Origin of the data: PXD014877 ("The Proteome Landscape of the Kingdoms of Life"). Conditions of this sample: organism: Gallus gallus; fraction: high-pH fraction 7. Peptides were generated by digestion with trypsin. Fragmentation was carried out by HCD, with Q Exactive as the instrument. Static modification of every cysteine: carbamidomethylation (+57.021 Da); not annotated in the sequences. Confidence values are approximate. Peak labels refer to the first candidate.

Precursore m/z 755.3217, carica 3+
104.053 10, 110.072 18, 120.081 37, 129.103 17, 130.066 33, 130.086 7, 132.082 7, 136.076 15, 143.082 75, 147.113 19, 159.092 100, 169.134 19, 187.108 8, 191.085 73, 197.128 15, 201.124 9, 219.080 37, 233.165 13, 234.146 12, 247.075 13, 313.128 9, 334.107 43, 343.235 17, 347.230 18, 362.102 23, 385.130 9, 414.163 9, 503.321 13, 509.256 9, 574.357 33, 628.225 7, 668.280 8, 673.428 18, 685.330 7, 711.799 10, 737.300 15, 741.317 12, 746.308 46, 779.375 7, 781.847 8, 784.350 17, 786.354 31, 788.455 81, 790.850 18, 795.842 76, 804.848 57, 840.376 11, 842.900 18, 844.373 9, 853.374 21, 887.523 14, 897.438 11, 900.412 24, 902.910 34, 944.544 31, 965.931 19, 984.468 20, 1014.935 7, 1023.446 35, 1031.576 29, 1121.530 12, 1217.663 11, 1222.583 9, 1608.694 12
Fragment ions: 104.05 [imm. M] | 110.07 [imm. H] | 120.08 [imm. F] | 129.10 [y1-H2O] | 130.09 [y1-NH3] | 147.11 [y1] | 191.09 [a2] | 219.08 [b2] | 234.15 [y2] | 334.11 [b3] | 362.10 [internal-DMD] | 509.26 [y5] | 685.33 [y13 2+] | 784.35 [y8] | 786.35 [y15 2+] | 842.90 [y16 2+] | 897.44 [y9] | 900.41 [y17 2+] | 965.93 [y18 2+] | 984.47 [y10] | 1014.94 [y19-NH3 2+] | 1023.45 [y19 2+] | 1121.53 [y11] | 1222.58 [y12]
Plausible peptides:
#1 SMDMDISDFTHSLGSMSSTSK (prob. 99%)
Chemical formula: C91H146N24O37S3 | Monoisotopic mass: 2262.9443 Da | Precursor mass error: -0.4 ppm | Matched intensity: 35% | Bonds covered: 14 of 20 | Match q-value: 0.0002 | Protein: Biorientation of chromosomes in cell division 1 like 1 (BOD1L1, A0A8V0Y0I4) | Protein's organism: Gallus gallus | Precursor neutral mass: 2262.943 Da | Residues whose order the peaks leave open: S1-M2, S7-D8, G14-M16, S17-T19